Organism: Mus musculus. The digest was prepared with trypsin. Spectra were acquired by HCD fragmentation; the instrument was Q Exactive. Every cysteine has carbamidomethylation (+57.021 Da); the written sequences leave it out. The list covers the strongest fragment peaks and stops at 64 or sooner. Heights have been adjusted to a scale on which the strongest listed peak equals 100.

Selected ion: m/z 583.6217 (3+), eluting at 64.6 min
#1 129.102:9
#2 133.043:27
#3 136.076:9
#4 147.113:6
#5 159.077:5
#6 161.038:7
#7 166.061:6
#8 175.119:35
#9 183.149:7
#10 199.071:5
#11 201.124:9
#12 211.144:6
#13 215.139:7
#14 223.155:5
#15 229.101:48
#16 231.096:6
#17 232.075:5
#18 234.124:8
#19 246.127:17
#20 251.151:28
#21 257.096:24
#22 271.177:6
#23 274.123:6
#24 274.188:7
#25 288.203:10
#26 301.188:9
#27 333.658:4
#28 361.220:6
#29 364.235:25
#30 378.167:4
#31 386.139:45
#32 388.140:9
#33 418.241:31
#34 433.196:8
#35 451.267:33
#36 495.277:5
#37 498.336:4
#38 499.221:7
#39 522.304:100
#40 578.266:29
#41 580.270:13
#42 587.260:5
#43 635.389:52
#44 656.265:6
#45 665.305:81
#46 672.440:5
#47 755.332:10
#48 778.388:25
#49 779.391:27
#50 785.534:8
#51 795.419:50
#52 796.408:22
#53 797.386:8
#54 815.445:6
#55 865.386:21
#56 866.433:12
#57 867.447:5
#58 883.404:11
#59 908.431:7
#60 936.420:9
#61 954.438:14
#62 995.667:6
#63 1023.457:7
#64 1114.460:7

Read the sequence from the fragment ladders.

The precursor ion at m/z 583.6217 carries charge 3+, so its neutral mass is 1747.843 Da.

With water plus a proton (19.018) as the starting point, the y ladder from the C-terminus reads:
y1 175.119: +156.101 = R
y2 288.203: +113.084 = L/I
y3 451.267: +163.064 = Y
y4 522.304: +71.037 = A
y5 635.389: +113.085 = L/I
y6 795.419: +160.030 = C(+57.02)
Interval from the last y ion to the full peptide (MH+): 953.43 = residues left unassigned

b ions in order from the N-terminus, measured from a proton (1.007):
b2 251.151: +250.144 = maybe H + L/I; order not shown
b3 364.235: +113.084 = L/I
b4 495.277: +131.042 = M
b ion 883.404: +388.127 = residues left unassigned
b ion 954.438: +71.034 = A
b ion 1114.460: +160.022 = C(+57.02)

Partial sequence: (250.144 Da)LM(388.127 Da)ACLAYLR. Mass does not tell L from I, so L stands for either.

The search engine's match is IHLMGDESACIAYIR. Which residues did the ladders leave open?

250.144: IH, 250.143 by calculation
388.127: GDES, 388.123 by calculation
Its calculated mass is 1747.839 Da, and the precursor gives 1747.843.

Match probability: 0.99
Fragment ions: 133.043 [immonium C(cam)] | 136.076 [immonium Y] | 159.077 [SA internal] | 175.119 [y1] | 223.155 [a2] | 232.075 [AC internal] | 246.127 [CI-CO internal] | 251.151 [b2] | 271.177 [y2-NH3] | 274.123 [CI internal] | 288.203 [y2] | 364.235 [b3] | 433.196 [b8-H2O++] | 451.267 [y3] | 495.277 [b4] | 522.304 [y4] | 635.389 [y5] | 778.388 [y6-NH3] | 795.419 [y6] | 865.386 [b8-H2O] | 883.404 [b8] | 936.420 [b9-H2O] | 954.438 [b9] | 1114.460 [b10]